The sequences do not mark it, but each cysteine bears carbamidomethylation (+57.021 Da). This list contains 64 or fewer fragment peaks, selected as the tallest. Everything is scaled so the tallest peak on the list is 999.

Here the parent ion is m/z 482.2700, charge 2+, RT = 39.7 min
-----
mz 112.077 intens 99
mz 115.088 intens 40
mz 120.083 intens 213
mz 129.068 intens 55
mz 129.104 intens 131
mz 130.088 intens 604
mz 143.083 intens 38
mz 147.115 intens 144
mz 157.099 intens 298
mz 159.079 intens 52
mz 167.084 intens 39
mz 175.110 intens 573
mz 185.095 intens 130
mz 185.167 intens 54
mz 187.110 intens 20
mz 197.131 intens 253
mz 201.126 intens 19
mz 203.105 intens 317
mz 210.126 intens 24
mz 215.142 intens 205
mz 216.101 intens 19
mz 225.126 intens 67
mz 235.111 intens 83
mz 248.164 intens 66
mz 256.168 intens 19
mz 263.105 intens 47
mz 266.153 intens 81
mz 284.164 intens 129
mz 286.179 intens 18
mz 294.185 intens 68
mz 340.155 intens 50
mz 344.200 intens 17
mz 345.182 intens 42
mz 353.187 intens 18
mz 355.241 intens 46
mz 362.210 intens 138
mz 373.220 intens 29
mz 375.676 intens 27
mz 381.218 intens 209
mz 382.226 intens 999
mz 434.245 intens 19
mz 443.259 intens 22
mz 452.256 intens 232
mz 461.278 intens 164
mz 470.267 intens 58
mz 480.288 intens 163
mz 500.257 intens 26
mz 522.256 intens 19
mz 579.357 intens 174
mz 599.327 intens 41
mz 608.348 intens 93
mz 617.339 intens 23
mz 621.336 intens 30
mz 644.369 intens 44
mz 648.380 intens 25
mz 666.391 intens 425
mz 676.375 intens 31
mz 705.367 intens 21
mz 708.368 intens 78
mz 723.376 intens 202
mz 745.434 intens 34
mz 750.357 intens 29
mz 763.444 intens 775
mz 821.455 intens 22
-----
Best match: AALSVDM[+15.9949]LK - 0.90
Mods: oxidation on M7 | Molecular formula: C41H74N10O14S | Matched intensity: 14% | Bonds covered: 4 of 8
Marked peaks: y1 (147.115); y5 (621.336); y6 (708.368); y7 (821.455); b2 (143.083); b3 (256.168); y1-H2O (129.104); y1-NH3 (130.088); y6-CH4SO (644.369); a2 (115.088)

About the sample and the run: Sample conditions: material: bacterial cells; medium: meat simulation medium; time: exponential growth phase. Peptides were produced with trypsin as the protease. Fragmentation by HCD; spectra measured on Q Exactive HF-X.